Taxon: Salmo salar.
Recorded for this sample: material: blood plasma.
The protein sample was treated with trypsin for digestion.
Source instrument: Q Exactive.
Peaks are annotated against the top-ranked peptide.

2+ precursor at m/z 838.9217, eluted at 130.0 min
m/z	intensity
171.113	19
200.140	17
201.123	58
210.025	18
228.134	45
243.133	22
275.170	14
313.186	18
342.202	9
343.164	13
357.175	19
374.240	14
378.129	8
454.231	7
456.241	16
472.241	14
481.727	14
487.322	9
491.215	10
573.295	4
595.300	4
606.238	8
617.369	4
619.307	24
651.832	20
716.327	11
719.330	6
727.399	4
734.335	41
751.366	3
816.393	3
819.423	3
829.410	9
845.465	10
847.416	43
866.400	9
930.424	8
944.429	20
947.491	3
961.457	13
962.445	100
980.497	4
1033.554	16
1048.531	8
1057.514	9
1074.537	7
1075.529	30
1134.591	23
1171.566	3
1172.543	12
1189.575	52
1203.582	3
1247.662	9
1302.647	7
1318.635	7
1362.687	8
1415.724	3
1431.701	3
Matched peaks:
472.24 b4
619.31 b5 +F
734.34 b6 +D
847.42 b7 +L
962.45 b8 +D
481.73 b8^2
1075.53 b9 +I
1189.58 b10 +N
1302.65 b11 +L
651.83 b11^2
1431.70 b12 +E
228.13 y3-18
357.18 y4-18
454.23 b4-18
716.33 b6-18
829.41 b7-18
944.43 b8-18
1057.51 b9-18
1171.57 b10-18
1172.54 b10-17
201.12 a2
819.42 a7
171.11 internal VA
243.13 internal LE
342.20 internal LDI
343.16 internal DIN
378.13 internal DFD
491.22 internal DFDL
Leading candidate: DLKDFDLDINLEVAG [almost certain, 99%]
Modifications: none
Elemental formula: C74H117N17O27
Precursor mass error: -1.0 ppm
Share of listed intensity explained: 70%
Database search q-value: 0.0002
Cleavage: one end was not made by the enzyme